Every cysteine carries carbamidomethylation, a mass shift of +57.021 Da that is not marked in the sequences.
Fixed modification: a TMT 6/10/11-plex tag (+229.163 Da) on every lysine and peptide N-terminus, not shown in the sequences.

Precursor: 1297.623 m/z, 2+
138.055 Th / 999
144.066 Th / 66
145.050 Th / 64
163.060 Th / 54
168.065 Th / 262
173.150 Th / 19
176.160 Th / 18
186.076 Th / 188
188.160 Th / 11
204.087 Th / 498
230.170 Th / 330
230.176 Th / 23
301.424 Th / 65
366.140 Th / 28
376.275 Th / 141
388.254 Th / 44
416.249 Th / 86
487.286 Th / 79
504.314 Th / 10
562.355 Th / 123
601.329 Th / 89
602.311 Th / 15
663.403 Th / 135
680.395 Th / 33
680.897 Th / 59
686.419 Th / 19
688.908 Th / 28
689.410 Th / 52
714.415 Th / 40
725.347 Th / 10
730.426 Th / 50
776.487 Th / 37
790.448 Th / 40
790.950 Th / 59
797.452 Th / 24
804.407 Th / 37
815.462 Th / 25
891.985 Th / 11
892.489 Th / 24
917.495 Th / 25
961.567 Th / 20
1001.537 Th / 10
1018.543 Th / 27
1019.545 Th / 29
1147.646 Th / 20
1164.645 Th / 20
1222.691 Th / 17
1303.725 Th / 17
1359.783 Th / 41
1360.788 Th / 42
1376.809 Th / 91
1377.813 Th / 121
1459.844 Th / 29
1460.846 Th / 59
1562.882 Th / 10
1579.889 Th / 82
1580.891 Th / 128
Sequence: WAN(+1216.42)ITWK with an M+1 precursor
Assignment confidence: 0.90
Calculated monoisotopic mass: 2592.2247 Da
Bonds covered: 6 of 6
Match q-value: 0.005
Organism: Mus musculus
Order not fixed by the main ion series: none
Explained peaks: 138.06 = ox HexNAc fragment, 204.09 = ox HexNAc, 230.17 = tag ion, 168.07 = ox HexNAc-2H2O, 186.08 = ox HexNAc-H2O, 376.28 = y1, 663.40 = y3, 1580.89 = Y1 M+1, 562.36 = y2, 1377.81 = Y0 M+1, 1376.81 = Y0, 601.33 = b3, 416.25 = b1, 1579.89 = Y1, 487.29 = b2, 144.07 = ox HexNAc fragment, 790.95 = Y1++ M+1, 689.41 = Y0++ M+1, 388.25 = a1, 790.45 = Y1++, 714.42 = b4, 776.49 = y4, 688.91 = Y0++, 366.14 = ox HexHexNAc, 815.46 = b5, 892.49 = Y2++ M+1, 797.45 = b5-H2O, 961.57 = y6, 686.42 = a4, 891.99 = Y2++, 1001.54 = b6

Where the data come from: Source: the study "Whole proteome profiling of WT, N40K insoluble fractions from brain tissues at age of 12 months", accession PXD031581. Sample source (organism): Mus musculus. Conditions of this sample: run type: fraction series; material: hippocampus; time: 12 months of age; extract: RIPA-insoluble fraction (8 M urea, 2% SDS); tmt mix: wild type and N40K transgenic; fraction: 30. Digestion: trypsin. The fragmentation method was HCD, and the measurements were made on Q Exactive HF.